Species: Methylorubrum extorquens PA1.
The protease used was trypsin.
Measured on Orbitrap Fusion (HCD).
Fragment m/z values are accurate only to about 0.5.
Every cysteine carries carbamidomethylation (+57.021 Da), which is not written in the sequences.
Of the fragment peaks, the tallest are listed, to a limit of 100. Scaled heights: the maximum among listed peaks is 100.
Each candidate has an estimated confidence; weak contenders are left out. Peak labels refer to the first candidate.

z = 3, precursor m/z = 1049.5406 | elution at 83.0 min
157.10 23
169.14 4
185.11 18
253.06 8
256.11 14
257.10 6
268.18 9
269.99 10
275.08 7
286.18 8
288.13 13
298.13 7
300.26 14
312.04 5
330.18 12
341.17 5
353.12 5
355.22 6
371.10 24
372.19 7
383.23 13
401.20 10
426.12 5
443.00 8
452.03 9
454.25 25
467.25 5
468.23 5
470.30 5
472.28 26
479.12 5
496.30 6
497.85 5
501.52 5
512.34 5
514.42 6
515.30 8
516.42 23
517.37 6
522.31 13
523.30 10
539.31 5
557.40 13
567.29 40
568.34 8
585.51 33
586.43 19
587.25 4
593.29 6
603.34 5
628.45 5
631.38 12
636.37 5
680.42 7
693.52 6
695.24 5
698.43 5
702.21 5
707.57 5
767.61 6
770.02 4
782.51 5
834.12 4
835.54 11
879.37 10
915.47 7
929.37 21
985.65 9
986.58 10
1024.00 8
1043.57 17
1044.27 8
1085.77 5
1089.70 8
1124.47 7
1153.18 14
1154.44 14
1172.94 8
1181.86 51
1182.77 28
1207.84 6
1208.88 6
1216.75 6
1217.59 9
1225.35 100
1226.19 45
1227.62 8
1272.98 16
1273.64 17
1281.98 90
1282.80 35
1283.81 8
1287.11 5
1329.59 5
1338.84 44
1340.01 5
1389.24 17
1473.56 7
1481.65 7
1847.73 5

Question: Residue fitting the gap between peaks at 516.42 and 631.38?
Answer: Subtraction gives 114.96, which matches the residue mass of aspartate (D) (115.03).

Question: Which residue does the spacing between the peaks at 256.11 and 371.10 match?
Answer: A gap of 114.99 fits aspartate (D), residue mass 115.03.

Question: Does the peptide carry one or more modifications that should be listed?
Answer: No, there is none to report.

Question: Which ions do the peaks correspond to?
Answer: a2 at 157.10; b2 at 185.11; b3 at 256.11; y2 at 275.08; b4-H2O at 353.12; b4 at 371.10; b4+i at 372.19; b5-H2O at 454.25; b5 at 472.28; y4 at 516.42; y4+i at 517.37; a6 or y15^3 at 557.40; b6-H2O at 567.29; b6-H2O+i at 568.34; b6 at 585.51; y5 at 631.38; b7-H2O at 680.42; b7 at 698.43; b8-H2O at 767.61; y17^2 at 929.37; y18^2 at 985.65; y20^2 at 1124.47; y22^2 at 1181.86; y23^2 at 1225.35; y24^2 at 1281.98; y11 at 1338.84; y11+i at 1340.01; y28^2 at 1481.65

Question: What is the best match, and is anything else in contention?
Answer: ALADTIISGGYDITSGGTDNHLMLVDLQKK, 99%

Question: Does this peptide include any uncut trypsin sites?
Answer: It contains 1, located after K29.

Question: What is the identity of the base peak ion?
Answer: The ion y23^2 gives the peak at m/z 1225.35; it corresponds to the last 23 residues (SGGYDITSGGTDNHLMLVDLQKK), charge 2+.

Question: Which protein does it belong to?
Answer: Serine hydroxymethyltransferase (glyA, A9VYW6), residues 308 to 337.

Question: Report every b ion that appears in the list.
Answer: b2, b3, b4, b5, b6 and b7.